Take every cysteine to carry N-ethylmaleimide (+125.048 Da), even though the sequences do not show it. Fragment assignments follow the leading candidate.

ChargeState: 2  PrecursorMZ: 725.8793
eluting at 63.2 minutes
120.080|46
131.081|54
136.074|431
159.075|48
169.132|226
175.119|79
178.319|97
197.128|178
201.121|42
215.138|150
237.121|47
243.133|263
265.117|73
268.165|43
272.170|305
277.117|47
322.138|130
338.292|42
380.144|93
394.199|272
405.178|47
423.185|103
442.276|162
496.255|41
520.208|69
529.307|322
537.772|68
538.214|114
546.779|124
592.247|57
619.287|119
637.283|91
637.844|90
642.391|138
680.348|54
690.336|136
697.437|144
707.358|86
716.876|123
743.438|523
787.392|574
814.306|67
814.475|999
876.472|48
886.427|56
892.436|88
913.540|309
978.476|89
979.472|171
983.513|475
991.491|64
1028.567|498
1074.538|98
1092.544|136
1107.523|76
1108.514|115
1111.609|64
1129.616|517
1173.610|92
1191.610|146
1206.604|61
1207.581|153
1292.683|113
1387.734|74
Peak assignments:
mz,ion
131.081,a2
136.074,imm Y
159.075,b2
175.119,y1
197.128,TL-H2O internal
201.121,LS internal
215.138,TL internal
237.121,YT-CO internal
265.117,YT internal
268.165,GLP internal
272.170,y2
322.138,b3
380.144,YTD internal
405.178,b4-H2O
423.185,b4
442.276,y4
520.208,b5-H2O
529.307,y5
538.214,b5
637.283,b6
637.844,y12-H2O²⁺
642.391,y6
716.876,prec-H2O²⁺
743.438,y7
814.475,y8
913.540,y9
1028.567,y10
1111.609,y11-H2O
1129.616,y11
1292.683,y12
Putative IDs:
* SAYTDVATLSGLPR [very strong]
Modifications: none | Formula: C63H103N17O22 | Calculated mass: 1449.7464 Da | Mass error: -1.6 ppm | Intensity explained: 57% | Cleavages seen: 11 of 13 | Precursor neutral mass: 1449.744 Da | Peptide ends: one end was not made by the enzyme | Order not shown by the fragments: S1-A2, G11-L12

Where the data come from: The study's record names Yarrowia lipolytica and Rhodotorula toruloides. The sample: strain: IFO0880; material: cells; method: label-free data-dependent acquisition, Orbitrap Fusion Lumos. Protease used: trypsin. How were the ions fragmented? By HCD.